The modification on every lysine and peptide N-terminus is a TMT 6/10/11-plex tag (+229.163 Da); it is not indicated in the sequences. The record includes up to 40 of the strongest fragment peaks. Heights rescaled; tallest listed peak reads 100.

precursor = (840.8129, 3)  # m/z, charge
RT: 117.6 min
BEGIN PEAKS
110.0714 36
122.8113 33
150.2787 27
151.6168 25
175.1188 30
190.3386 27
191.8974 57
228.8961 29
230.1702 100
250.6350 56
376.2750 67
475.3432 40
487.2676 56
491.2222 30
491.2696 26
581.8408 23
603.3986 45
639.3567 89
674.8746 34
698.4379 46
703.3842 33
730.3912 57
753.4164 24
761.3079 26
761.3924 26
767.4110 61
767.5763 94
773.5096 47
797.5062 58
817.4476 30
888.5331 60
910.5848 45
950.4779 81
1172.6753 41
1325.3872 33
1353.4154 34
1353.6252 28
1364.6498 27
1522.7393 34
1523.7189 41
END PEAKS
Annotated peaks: 376.2750 = y1 +K, 475.3432 = y2 +V, 603.3986 = y3 +Q, 773.5096 = y5 +GL, 888.5331 = y6 +N[+0.9840], 1172.6753 = y9 +GQV, 698.4379 = b5, 797.5062 = b6 +V, 910.5848 = b7 +L, 581.8408 = b9^2 +HD, 639.3567 = b10^2 +D, 674.8746 = b11^2 +A, 703.3842 = b12^2 +G, 767.4110 = b13^2 +Q, 110.0714 = imm. H, 230.1702 = cleaved tag
Peptide: VQAIGVLHDDAGQVN[+0.9840]GLQVK
Probability correct: 0.99
PTMs: deamidation on N15 | Elemental formula: C105[13C]8H188N28[15N]2O34 | Mass error: +2.2 ppm | Share of listed intensity explained: 47% | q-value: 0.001 | From protein: Alpha-glycerophosphate oxidase (glpO, A0AAP8J037) | Order taken from the database: V1-G5, H8-D9, G16-L17

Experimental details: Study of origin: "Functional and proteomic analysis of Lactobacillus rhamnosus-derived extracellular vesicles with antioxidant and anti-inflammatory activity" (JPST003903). The sample analysed here came from Lacticaseibacillus rhamnosus. The study compares the proteomes of naturally secreted extracellular vesicles (EVs) and artificially generated cell-derived vesicles (CDVs) from a water kefir isolate of Lactobacillus rhamnosus. The vesicle types were also compared in antioxidant and anti-inflammatory cell assays. Six samples were TMT 6-plex labelled and pooled into one LC-MS/MS run. Sample conditions: strain: BS-Pro-8 (KCTC 15876BP); material: bacterial vesicles (extracellular vesicles and cell-derived vesicles, pooled); method: TMT 6-plex, nano-LC C18, Orbitrap Exploris 480; tmt channels: extracellular vesicles and cell-derived vesicles. Enzyme used for proteolysis: trypsin. Precursors were fragmented using HCD.